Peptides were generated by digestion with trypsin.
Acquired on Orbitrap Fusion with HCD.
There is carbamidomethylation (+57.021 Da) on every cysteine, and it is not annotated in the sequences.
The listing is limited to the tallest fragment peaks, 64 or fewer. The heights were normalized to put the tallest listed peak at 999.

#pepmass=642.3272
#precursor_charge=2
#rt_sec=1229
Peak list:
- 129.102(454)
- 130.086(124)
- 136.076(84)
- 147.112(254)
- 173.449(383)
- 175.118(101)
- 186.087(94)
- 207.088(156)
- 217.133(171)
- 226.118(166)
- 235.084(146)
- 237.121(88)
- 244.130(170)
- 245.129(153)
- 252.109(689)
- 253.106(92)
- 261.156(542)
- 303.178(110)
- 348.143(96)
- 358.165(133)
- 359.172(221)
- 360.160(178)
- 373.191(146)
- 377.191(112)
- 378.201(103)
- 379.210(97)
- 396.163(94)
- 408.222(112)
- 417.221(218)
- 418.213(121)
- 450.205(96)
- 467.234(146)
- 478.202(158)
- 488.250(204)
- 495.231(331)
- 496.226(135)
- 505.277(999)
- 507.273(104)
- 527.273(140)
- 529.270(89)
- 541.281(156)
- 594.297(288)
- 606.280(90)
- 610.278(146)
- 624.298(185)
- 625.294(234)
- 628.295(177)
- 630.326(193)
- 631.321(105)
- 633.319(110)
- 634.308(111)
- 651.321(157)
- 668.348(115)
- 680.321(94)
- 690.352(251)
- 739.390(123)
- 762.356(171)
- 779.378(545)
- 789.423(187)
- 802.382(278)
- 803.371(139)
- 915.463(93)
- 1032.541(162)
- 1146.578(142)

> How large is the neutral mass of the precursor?
Neutral mass: 1282.640 Da; formula: (m/z − 1.00728) × 2.

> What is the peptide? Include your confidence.
HNSGVVGQPFNK
Estimated probability: 99%

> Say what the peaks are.
- y1, 147.11
- y2, 261.16
- y3, 408.22
- y4, 505.28
- y6, 690.35
- y7, 789.42
- y10, 1032.54
- y11, 1146.58
- b2, 252.11
- b4, 396.16
- b5, 495.23
- b6, 594.30
- b7, 651.32
- b8, 779.38
- y1-H2O, 129.10
- y1-NH3, 130.09
- y2-NH3, 244.13
- y4-NH3, 488.25
- b2-NH3, 235.08
- b5-NH3, 478.20
- b8-NH3, 762.36
- a5, 467.23
- precursor-H2O²⁺, 633.32
- internal GQ, 186.09
- internal PF-CO, 217.13
- internal QP, 226.12
- internal PF, 245.13
- internal PFN, 359.17

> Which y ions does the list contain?
y1, y2, y3, y4, y6, y7, y10 and y11.